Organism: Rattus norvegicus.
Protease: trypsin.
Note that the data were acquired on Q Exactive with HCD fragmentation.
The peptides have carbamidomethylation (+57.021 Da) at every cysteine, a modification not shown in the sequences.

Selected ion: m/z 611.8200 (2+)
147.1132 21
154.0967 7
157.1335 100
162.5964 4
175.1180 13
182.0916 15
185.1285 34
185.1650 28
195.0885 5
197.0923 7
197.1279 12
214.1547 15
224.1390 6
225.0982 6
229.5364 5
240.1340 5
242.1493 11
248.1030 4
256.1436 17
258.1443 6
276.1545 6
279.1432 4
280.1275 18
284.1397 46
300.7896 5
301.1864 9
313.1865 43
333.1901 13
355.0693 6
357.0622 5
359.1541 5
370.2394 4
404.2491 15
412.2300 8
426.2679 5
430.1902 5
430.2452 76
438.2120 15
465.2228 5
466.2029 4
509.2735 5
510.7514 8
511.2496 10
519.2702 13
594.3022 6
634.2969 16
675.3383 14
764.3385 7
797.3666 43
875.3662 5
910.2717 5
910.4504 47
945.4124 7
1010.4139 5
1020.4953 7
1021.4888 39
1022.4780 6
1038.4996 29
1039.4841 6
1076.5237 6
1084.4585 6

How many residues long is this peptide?
Its length is 10 residues.

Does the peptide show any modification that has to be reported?
None.

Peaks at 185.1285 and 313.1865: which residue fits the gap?
Observed difference: 128.0580. Matching residue: glutamine (Q). Residue mass: 128.0586.

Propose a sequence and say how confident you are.
1. AIQLYDDKEK (prob. 0.99)

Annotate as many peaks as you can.
y_1: 147.1132
a_2: 157.1335
b_2: 185.1285
IQ-CO internal: 214.1547
IQ internal: 242.1493
y_2-H2O: 258.1443
y_2: 276.1545
b_3: 313.1865
DDK internal: 359.1541
y_3: 404.2491
b_4: 426.2679
y_8-H2O 2+: 510.7514
y_8-NH3 2+: 511.2496
y_4: 519.2702
y_5: 634.2969
y_6: 797.3666
y_7: 910.4504
y_8-H2O: 1020.4953
y_8-NH3: 1021.4888
y_8: 1038.4996
b_9: 1076.5237